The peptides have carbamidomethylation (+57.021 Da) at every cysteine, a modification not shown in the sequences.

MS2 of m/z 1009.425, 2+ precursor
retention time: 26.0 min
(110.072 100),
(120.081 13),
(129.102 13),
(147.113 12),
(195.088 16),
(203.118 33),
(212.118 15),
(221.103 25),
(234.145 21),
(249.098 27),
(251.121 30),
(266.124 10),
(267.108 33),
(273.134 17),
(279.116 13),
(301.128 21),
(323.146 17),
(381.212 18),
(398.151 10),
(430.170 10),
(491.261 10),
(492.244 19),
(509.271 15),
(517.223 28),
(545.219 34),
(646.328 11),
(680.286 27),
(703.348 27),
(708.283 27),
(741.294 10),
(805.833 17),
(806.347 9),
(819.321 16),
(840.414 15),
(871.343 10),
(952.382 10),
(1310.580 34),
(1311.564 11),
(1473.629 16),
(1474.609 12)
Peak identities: imm. H 110.072, imm. F 120.081, y1-H2O 129.102, y1 147.113, int(HG) 195.088, y2 234.145, int(EH-H2O) 249.098, a2 251.121, int(HQ) 266.124, int(EH) 267.108, int(HY-CO) 273.134, b2 279.116, int(HY) 301.128, int(GHQ) 323.146, y3 381.212, int(MEH) 398.151, int(EHY) 430.170, y4-H2O 491.261, y4-NH3 492.244, y4 509.271, a4 517.223, b4 545.219, y5 646.328, a5 680.286, y6 703.348, b5 708.283, b12 2+ 819.321, y7 840.414, b6 871.343, y10 1310.580, y11 1473.629
Assignment: FMEHYYCFHGHQFSK (confidence 0.99)
PTMs: only the fixed ones; Molecular formula: C94H120N24O23S2; Bond coverage: 11 of 14; Protein match: Hemopexin (hpxa, A0A1S3PQV6); Protein's organism: Salmo salar; Measured neutral mass: 2016.835 Da; Order taken from the database: F1-M2, E3-H4, C7-F8

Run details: The sample under study is from Salmo salar. Recorded for this sample: material: blood serum. The proteins underwent trypsin digestion. Mass spectrometer: Q Exactive. Fragmentation method: HCD.